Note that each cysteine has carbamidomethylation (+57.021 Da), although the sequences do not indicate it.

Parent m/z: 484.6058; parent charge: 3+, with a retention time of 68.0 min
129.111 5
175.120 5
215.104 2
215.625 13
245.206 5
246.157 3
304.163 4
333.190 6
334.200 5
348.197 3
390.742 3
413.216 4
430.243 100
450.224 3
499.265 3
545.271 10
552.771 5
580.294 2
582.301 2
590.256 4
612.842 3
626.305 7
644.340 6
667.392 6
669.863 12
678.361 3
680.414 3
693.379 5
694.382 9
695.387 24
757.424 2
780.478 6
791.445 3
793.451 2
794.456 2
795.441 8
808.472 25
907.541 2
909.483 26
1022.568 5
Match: INDRPVLVDPGTR
Confidence in the match: 99%
Theoretical neutral mass: 1450.7892 Da | Error: +4.4 ppm | Matched intensity: 70% | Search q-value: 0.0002 | Protein match: Hypothetical conserved protein (RHE_CH03012, Q2K5V7) | Residues: 186-198 | Taxon: Rhizobium etli | Measured neutral mass: 1450.796 Da | Order not shown by the fragments: D3-R4, P5-V6, G11-T12
Peak assignments: 175.12 [y1] | 215.10 [int. VD] | 215.63 [y4++] | 333.19 [y3] | 348.20 [b6++] | 413.22 [y4-NH3] | 430.24 [y4] | 499.27 [b4] | 545.27 [y5] | 612.84 [y11++] | 644.34 [y6] | 667.39 [a6] | 669.86 [y12++] | 678.36 [b6-NH3] | 695.39 [b6] | 757.42 [y7] | 780.48 [a7] | 791.45 [b7-NH3] | 808.47 [b7] | 907.54 [b8] | 1022.57 [b9]

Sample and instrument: The sample analysed here came from Rhizobium etli CFN 42. Sample conditions: strain: CFN42; material: bacteroids from root nodules; setting: symbiosis with Phaseolus vulgaris; time: 18 days post-inoculation. Digestion was done with trypsin. Acquisition: HCD on LTQ.